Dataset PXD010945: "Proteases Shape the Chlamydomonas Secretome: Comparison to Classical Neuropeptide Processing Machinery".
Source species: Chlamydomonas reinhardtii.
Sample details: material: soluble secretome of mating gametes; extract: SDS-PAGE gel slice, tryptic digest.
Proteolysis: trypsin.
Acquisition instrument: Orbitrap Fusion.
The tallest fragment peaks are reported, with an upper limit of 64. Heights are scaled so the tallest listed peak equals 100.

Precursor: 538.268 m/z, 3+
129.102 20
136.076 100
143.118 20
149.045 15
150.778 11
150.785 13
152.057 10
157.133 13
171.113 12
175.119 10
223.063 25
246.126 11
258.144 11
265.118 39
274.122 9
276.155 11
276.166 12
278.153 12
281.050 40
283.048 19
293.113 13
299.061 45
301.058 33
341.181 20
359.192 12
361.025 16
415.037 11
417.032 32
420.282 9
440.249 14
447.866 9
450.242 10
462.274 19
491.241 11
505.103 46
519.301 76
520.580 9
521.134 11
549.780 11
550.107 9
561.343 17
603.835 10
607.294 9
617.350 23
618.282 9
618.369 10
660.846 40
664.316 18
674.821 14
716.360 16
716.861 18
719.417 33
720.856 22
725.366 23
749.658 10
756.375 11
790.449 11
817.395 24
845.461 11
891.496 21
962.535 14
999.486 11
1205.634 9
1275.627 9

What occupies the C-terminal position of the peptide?
Lysine (K).

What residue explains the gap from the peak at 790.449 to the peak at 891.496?
Observed difference: 101.047. Matching residue: threonine (T). Residue mass: 101.048.

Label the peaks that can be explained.
129.102 y(1)-H2O; 136.076 immonium Y; 265.118 a(2); 278.153 y(2); 293.113 b(2); 462.274 y(4); 561.343 y(5); 660.846 y(12)++; 716.360 y(13)-H2O++; 716.861 y(13)-H2O++ 13C; 725.366 y(13)++; 790.449 y(7); 891.496 y(8); 962.535 y(9)

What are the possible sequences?
YEDDKATTQVALMK
Confidence: 99%
Not ruled out: none